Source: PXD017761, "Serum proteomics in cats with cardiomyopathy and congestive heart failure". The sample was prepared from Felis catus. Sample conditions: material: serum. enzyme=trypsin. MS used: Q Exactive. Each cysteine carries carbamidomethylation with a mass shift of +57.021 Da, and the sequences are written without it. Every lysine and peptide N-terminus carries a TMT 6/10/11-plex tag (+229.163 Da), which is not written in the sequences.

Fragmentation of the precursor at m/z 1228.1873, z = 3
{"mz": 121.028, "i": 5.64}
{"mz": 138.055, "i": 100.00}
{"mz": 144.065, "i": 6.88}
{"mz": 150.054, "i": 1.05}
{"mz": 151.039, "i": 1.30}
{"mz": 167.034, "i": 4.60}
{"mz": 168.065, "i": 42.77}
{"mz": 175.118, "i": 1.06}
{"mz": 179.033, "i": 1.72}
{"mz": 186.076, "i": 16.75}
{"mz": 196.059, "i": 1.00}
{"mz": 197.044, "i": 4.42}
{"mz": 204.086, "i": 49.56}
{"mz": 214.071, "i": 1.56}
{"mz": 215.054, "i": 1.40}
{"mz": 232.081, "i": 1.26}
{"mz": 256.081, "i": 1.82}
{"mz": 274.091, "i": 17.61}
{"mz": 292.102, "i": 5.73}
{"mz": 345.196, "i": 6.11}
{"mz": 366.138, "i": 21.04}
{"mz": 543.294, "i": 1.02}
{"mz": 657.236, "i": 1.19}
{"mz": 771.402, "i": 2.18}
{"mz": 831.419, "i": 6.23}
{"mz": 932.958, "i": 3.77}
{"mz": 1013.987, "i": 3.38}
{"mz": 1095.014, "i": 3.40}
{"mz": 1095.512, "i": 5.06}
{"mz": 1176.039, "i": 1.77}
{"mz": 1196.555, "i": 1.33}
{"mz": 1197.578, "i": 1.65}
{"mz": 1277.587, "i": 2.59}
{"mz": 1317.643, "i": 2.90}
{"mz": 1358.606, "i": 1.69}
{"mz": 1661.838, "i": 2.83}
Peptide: DPTPVANCTVR with an N-glycan of about 2223 Da, composition not settled, taking the precursor as the M+1 isotope peak
Confidence: fairly high
Peaks accounted for: y1 +R = 175.118, b1 +D = 345.196, b3 +PT = 543.294, oxonium HexNAc fragment = 138.055, oxonium HexNAc fragment = 144.065, oxonium HexNAc-2H2O = 168.065, oxonium HexNAc-H2O = 186.076, oxonium HexNAc = 204.086, oxonium HexHexNAc = 366.138, Y1++ = 831.419, Y2++ = 932.958, Y3++ = 1013.987, Y4++ = 1095.014, Y5++ = 1176.039, Y1 = 1661.838, Y4++ M+1 = 1095.512